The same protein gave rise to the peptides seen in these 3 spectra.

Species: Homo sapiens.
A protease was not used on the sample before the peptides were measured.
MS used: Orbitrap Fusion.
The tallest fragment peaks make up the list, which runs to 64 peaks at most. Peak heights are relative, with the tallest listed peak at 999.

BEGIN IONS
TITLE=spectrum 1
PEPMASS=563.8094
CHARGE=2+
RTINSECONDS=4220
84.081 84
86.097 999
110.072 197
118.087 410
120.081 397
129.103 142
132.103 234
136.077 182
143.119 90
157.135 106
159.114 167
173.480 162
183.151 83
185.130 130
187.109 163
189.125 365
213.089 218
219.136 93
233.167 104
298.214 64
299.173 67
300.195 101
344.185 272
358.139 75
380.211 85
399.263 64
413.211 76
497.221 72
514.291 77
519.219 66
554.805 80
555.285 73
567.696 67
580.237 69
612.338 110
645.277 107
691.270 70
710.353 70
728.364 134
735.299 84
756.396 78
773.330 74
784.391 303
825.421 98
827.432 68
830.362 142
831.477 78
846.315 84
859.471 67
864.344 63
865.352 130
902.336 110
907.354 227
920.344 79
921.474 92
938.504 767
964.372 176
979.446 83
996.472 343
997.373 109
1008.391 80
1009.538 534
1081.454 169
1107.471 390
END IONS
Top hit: SVIANQDPIAV (confidence 99%)
Marked peaks: 118.087 y1+, 189.125 y2+, 399.263 y4+, 514.291 y5+, 756.396 y7+, 827.432 y8+, 187.109 b2+, 300.195 b3+, 728.364 b7+, 825.421 b8+, 938.504 b9+, 1009.538 b10+, 710.353 b7-H2O+, 921.474 b9-NH3+, 159.114 a2+, 554.805 parent-H2O++, 213.089 int DP, 299.173 int IAN, 358.139 int NQD, 86.097 immonium L/I
Probably mixed in: ALIGQEGDPDL [z=2] - 132.103 y1+, 185.130 b2+, 298.214 b3+, 344.185 y3+, 612.338 b6+, 645.277 y6+, 784.391 b8+, 830.362 y8+, 996.472 b10+

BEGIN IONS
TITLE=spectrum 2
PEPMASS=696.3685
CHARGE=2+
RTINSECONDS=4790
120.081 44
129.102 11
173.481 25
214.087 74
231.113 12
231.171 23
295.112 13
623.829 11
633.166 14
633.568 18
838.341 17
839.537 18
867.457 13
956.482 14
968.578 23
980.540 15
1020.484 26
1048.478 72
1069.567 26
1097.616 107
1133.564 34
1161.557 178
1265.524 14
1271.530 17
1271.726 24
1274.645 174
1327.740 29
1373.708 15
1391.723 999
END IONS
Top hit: FM[+15.9949]EEERPLLLV (confidence 99%)
Marked peaks: 231.171 y2+, 839.537 y7+, 968.578 y8+, 1097.616 y9+, 295.112 b2+, 838.341 b6+, 1048.478 b8+, 1161.557 b9+, 1274.645 b10+, 231.113 b2-CH4SO+, 1020.484 a8+, 1133.564 a9+, 1391.723 parent+, 120.081 immonium F

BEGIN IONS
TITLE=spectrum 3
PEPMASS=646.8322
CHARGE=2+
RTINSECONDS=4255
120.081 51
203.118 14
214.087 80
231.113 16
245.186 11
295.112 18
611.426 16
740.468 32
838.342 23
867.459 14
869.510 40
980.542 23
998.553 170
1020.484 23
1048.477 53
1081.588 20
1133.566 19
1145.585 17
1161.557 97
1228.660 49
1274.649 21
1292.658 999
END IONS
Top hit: FM[+15.9949]EEERPLLL (confidence 99%)
Marked peaks: 245.186 y2+, 611.426 y5+, 740.468 y6+, 869.510 y7+, 998.553 y8+, 1145.585 y9+, 295.112 b2+, 838.342 b6+, 1048.477 b8+, 1161.557 b9+, 980.542 y8-H2O+, 1081.588 y9-CH4SO+, 231.113 b2-CH4SO+, 1020.484 a8+, 1133.566 a9+, 1292.658 parent+, 120.081 immonium F

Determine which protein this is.
Pro-neuregulin-1, membrane-bound isoform (NRG1, Q02297).

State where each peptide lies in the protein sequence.
FMEEERPLLL (471-480), FMEEERPLLLV (471-481), SVIANQDPIAV (630-640).

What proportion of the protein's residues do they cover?
Covered: 22 of 640 residues = 3%.